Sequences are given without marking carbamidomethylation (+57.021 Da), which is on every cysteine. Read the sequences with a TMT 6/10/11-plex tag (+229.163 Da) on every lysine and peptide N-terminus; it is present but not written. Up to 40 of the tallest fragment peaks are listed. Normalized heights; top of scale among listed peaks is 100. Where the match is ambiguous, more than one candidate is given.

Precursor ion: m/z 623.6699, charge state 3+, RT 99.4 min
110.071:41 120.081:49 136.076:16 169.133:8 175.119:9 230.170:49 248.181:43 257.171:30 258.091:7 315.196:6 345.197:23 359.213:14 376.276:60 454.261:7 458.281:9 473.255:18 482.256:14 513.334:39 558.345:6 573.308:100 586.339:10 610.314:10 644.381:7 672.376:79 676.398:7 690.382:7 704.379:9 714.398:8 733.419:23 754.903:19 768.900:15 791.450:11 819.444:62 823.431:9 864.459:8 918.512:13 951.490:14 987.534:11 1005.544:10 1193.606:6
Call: EVDVFVSMGYHK - confident
Chemical formula: C80[13C]8H135N17[15N]2O23S
Precursor mass error: -1.6 ppm
Matched intensity: 74%
Bond coverage: 11 of 11
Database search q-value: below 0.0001
Taxon: Mus musculus
Observed mass: 1867.988 Da
Peak annotations: {"110.071": "imm(H)", "120.081": "imm(F)", "136.076": "imm(Y)", "230.170": "tag ion", "257.171": "y2^2", "359.213": "b1", "376.276": "y1", "458.281": "b2", "513.334": "y2", "573.308": "b3", "644.381": "a4", "672.376": "b4", "676.398": "y3", "733.419": "y4", "791.450": "a5", "819.444": "b5", "864.459": "y5", "918.512": "b6", "951.490": "y6", "987.534": "b7-H2O", "1005.544": "b7", "1193.606": "b9"}

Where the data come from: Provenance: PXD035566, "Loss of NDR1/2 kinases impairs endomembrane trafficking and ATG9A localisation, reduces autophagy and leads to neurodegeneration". The material is from Mus musculus. Sample conditions: strain: C57BL/6J background; material: hippocampus; time: postnatal day 20; extract: total proteome (phospho-enrichment flow-through), high-pH reversed-phase fraction; tmt mix: 5 control and 5 Ndr1/2 double knockout hippocampi; fraction: high-pH fraction 4. The proteins underwent trypsin digestion. Setup: Orbitrap Eclipse, HCD.